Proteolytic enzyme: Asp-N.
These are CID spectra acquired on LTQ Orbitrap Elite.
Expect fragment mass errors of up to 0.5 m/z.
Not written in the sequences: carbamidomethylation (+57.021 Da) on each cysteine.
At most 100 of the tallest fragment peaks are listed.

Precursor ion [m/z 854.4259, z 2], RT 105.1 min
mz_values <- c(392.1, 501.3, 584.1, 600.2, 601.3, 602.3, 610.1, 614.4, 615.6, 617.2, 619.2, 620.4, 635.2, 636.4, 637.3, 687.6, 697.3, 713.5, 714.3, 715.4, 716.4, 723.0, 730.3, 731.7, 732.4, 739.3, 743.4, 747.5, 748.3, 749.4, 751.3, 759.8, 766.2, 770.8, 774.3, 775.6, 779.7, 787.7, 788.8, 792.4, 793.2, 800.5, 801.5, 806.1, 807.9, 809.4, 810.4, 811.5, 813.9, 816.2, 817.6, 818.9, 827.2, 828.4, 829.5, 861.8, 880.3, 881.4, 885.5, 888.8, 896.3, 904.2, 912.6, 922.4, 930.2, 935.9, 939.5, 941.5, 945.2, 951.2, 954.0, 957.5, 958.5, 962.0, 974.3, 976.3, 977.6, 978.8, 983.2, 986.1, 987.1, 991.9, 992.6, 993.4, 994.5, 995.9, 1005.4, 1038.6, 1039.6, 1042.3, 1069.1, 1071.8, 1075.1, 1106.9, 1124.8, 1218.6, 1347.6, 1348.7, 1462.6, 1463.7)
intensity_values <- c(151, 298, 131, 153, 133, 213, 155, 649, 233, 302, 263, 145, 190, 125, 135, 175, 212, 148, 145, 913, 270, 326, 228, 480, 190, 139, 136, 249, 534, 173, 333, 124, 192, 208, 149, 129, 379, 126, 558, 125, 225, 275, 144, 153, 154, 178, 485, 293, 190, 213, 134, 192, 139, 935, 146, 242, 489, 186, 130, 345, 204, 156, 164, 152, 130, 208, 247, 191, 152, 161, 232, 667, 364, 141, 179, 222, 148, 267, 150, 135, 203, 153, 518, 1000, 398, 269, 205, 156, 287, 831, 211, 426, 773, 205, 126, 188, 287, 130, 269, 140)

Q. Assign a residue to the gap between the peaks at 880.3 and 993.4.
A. The two peaks differ by 113.1; this matches leucine or isoleucine (L/I), residue mass 113.1.

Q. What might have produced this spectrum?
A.
* DVGKTTLIENFEDLN - 0.99

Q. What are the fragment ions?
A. 501.3 b5; 602.3 b6; 619.2 y5-H2O; 637.3 y5; 697.3 b7-H2O; 715.4 b7; 716.4 b7 isotope; 747.5 y13++; 751.3 y6; 810.4 b8-H2O; 811.5 b8-H2O isotope; 828.4 b8; 829.5 b8 isotope; 880.3 y7; 881.4 y7 isotope; 939.5 b9-H2O; 957.5 b9; 958.5 b9 isotope; 993.4 y8; 994.5 y8 isotope; 1218.6 b11; 1347.6 b12; 1348.7 b12 isotope; 1462.6 b13; 1463.7 b13 isotope

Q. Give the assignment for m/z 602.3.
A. Ion b6 is the peak at m/z 602.3: the first 6 residues (DVGKTT), charge 1+.

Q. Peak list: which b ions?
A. b5, b6, b7, b8, b9, b11, b12 and b13.

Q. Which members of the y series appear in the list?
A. y5, y6, y7, y8 and y13.

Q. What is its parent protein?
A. Fatty acid synthase subunit beta (fas1, Q9UUG0), residues 962 to 976.